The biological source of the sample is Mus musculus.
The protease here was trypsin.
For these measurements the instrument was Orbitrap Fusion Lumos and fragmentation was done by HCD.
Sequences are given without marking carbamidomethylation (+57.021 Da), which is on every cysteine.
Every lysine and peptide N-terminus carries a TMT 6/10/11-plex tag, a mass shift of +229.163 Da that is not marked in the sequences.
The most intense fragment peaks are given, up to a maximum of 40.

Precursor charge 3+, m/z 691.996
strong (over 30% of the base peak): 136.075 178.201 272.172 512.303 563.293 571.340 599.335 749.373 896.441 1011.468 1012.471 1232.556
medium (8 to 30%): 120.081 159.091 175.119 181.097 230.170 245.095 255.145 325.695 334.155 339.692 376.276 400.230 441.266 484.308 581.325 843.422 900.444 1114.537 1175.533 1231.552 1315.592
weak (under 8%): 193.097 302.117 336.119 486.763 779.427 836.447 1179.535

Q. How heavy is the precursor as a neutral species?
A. In daltons, 2072.966, from (m/z − 1.00728) × 3.

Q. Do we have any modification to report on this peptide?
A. Yes. On the peptide: oxidation on M7.

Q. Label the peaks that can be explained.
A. 175.119: y1, 272.172: y2, 400.230: y3, 563.293: y4, 749.373: y5, 896.441: y6, 1011.468: y7, 1231.552: y9, 441.266: b3, 512.303: b4, 599.335: b5, 843.422: b7, 900.444: b8, 255.145: y2-NH3, 581.325: b5-H2O, 779.427: b7-CH4SO, 836.447: b8-CH4SO, 1114.537: b10-CH4SO, 484.308: a4, 571.340: a5, 245.095: internal-PM[Oxidation], 302.117: internal-PM[Oxidation]G, 334.155: internal-FW, 336.119: internal-GYD, 120.081: immonium F, 136.075: immonium Y, 159.091: immonium W, 230.170: cleaved tag, 1012.471: y7 M+1

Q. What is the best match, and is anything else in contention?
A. PGGASPM[Oxidation]GYDFWYQPR
Posterior probability: 0.95